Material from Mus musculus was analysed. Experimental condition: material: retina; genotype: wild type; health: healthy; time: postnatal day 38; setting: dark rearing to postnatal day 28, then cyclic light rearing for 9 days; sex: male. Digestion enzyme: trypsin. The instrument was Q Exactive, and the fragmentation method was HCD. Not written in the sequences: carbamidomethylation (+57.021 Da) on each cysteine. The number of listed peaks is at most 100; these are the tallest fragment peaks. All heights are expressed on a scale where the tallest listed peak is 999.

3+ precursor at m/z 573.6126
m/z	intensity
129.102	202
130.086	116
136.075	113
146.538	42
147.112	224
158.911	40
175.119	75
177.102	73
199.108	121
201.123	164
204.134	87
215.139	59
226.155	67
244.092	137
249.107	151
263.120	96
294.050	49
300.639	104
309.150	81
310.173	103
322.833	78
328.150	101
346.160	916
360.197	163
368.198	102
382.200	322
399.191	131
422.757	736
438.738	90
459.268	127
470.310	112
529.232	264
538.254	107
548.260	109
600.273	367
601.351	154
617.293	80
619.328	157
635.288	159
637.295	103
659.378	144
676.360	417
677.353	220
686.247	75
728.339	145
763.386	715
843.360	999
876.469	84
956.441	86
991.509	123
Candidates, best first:
  RNEEAQDLSGGMQRK: 99%
Elemental formula: C67H115N25O26S
Calculated mass: 1717.8166 Da
Error: -0.4 ppm
Intensity explained: 51%
Backbone bonds with an ion: 8 of 14
Measured neutral mass: 1717.816 Da
Stretches of unproven order: R1-E4, G11-R14
What each peak is:
y1-H2O 129.102
y1-NH3 130.086
y1 147.112
int(LS) 201.123
int(NE) 244.092
b5²⁺ 300.639
y5²⁺ 310.173
y7²⁺ 382.200
y8²⁺ 438.738
b4 529.232
b5 600.273
y5 619.328
y6 676.360
b6 728.339
y7 763.386
b7 843.360
y8 876.469
b8 956.441
y9 991.509